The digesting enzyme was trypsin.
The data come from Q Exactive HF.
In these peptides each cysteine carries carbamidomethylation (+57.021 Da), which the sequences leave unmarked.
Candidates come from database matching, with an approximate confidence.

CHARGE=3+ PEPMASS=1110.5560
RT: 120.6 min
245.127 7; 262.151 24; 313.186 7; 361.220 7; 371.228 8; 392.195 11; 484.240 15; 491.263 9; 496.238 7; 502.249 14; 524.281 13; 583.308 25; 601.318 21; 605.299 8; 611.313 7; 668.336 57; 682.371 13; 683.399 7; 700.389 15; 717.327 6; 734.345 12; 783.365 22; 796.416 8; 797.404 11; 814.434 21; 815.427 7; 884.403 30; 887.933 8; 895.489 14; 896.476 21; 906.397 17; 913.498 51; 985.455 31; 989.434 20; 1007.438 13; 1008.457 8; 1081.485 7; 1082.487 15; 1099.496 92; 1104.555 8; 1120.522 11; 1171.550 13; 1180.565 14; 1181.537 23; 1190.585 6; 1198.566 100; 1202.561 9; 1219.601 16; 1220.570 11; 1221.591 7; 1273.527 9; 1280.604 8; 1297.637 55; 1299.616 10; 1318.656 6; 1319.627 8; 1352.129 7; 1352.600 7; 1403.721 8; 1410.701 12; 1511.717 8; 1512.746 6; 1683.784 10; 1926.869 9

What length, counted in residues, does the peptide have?
Peptide length = 31 residues.

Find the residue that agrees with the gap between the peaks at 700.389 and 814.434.
Observed 114.045, residue mass 114.043, matched to asparagine (N).

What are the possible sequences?
TETGLVVNVPFFVNEGDTLVVNTTDGSYVSR (99%)

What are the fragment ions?
y2 (262.151), y3 (361.220), y4 (524.281), y5 (611.313), y6 (668.336), y7 (783.365), y8 (884.403), y9 (985.455), y10 (1099.496), y11 (1198.566), y12 (1297.637), y13 (1410.701), b5 (502.249), b6 (601.318), b7 (700.389), b8 (814.434), b9 (913.498), y2-NH3 (245.127), y10-H2O (1081.485), y10-NH3 (1082.487), y11-H2O (1180.565), y11-NH3 (1181.537), y12-NH3 (1280.604), b5-H2O (484.240), b6-H2O (583.308), b7-H2O (682.371), b8-H2O (796.416), b8-NH3 (797.404), b9-H2O (895.489), b9-NH3 (896.476), p-H2O^3 (1104.555), internal VVN (313.186), internal TGLV (371.228), internal PFF (392.195), internal VPFF (491.263), internal PFFVNE (734.345)

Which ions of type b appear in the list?
b5, b6, b7, b8 and b9.

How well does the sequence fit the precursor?
Theory gives m/z 1110.5560; the error is then 0.0 ppm.